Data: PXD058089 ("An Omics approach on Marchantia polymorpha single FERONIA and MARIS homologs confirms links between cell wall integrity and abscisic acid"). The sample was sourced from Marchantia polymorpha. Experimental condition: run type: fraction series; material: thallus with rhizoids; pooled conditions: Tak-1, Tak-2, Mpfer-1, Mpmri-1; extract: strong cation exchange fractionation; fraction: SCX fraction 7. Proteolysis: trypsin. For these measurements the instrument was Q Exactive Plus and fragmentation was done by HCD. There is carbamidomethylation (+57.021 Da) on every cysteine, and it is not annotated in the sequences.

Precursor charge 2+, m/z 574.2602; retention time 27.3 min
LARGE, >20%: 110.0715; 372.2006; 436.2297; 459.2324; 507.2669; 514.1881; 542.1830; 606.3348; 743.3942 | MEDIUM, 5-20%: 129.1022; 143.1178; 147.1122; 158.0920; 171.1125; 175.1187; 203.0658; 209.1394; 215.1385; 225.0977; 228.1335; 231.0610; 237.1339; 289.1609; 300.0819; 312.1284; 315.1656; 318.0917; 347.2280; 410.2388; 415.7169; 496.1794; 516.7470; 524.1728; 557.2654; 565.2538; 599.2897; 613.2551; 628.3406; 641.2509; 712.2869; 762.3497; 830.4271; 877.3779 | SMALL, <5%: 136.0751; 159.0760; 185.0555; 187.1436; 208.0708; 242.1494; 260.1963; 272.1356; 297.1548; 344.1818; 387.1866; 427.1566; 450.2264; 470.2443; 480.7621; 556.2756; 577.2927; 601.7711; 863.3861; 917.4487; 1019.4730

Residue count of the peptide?
A total of 11 residues.

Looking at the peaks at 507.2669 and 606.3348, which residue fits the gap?
Observed difference: 99.0679. Matching residue: valine (V). Residue mass: 99.0684.

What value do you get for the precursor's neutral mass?
Multiplying (m/z − 1.00728) by 2 gives a neutral mass of 1146.506 Da.

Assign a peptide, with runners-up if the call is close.
- DDSSHVAFGGR	very high, 99%

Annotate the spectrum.
110.0715 (imm(H)), 143.1178 (internal VA-CO), 158.0920 (y1-NH3+), 171.1125 (internal VA), 175.1187 (y1+), 203.0658 (a2+), 209.1394 (internal HV-CO), 225.0977 (internal SH), 231.0610 (b2+), 237.1339 (internal HV), 272.1356 (y3-NH3+), 289.1609 (y3+), 300.0819 (b3-H2O+), 312.1284 (internal SSH), 318.0917 (b3+), 372.2006 (y7++), 415.7169 (y8++), 427.1566 (internal DSSH), 436.2297 (y4+), 450.2264 (y9-H2O++), 459.2324 (y9++), 507.2669 (y5+), 514.1881 (a5+), 516.7470 (y10++), 524.1728 (b5-H2O+), 542.1830 (b5+), 565.2538 (parent-H2O++), 606.3348 (y6+), 613.2551 (a6+), 641.2509 (b6+), 712.2869 (b7+), 743.3942 (y7+), 830.4271 (y8+)